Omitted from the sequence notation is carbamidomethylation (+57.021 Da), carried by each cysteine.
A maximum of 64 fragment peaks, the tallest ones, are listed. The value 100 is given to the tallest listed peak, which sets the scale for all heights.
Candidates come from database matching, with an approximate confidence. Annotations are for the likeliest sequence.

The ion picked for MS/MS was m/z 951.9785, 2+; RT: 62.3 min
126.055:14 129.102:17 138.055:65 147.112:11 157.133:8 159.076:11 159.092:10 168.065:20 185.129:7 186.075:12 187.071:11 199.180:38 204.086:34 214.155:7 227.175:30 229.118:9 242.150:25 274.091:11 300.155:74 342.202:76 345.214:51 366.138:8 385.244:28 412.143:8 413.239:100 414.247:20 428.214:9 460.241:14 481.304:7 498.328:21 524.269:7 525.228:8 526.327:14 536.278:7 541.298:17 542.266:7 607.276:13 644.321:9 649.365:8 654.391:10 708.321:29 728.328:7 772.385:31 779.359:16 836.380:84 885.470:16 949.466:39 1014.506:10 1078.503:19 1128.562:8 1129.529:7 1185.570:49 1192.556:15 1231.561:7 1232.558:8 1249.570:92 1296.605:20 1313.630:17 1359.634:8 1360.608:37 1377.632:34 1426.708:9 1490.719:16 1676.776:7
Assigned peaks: 147.112 y1 +K, 345.214 y3 +PT, 460.241 y4 +D, 607.276 y5 +M[Oxidation], 708.321 y6 +T, 779.359 y7 +A, 836.380 y8 +G, 949.466 y9 +I, 1078.503 y10 +E, 1192.556 y11 +N, 1249.570 y12 +G, 1377.632 y13 +Q, 1490.719 y14 +L, 1676.776 y16 +DA, 227.175 b2 +IL, 342.202 b3 +D, 413.239 b4 +A, 526.327 b5 +L, 129.102 y1-H2O, 644.321 y6-CH4SO, 772.385 y8-CH4SO, 885.470 y9-CH4SO, 1014.506 y10-CH4SO, 1185.570 y12-CH4SO, 1231.561 y12-H2O, 1232.558 y12-NH3, 1313.630 y13-CH4SO, 1359.634 y13-H2O, 1360.608 y13-NH3, 1426.708 y14-CH4SO, 199.180 a2, 385.244 a4, 498.328 a5, 157.133 internal AL-CO, 159.076 internal DA-CO, 185.129 internal AL, 187.071 internal DA, 214.155 internal LQ-CO, 229.118 internal LD, 242.150 internal LQ, 300.155 internal LDA, 428.214 internal DALQ
Rank 1: ILDALQGNEIGATM[Oxidation]DPTK
Est. probability: 99%
Close rivals: -
Modified residues: oxidation on M14
Formula: C80H135N21O30S
Calculated mass: 1901.9404 Da
Bonds covered: 15 of 17
From protein: Vitellogenin domain-containing protein (apobb.1, A0A8C4GX89)
Location: 598-615
Neutral mass: 1901.942 Da
Residues the ladder does not order: P16-T17

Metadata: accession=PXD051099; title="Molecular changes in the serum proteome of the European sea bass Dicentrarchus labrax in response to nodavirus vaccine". Taxon: Dicentrarchus labrax. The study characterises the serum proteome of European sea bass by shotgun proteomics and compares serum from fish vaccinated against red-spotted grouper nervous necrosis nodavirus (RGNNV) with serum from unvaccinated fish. Proteins were digested with trypsin. Spectra were acquired on Orbitrap Exploris 480.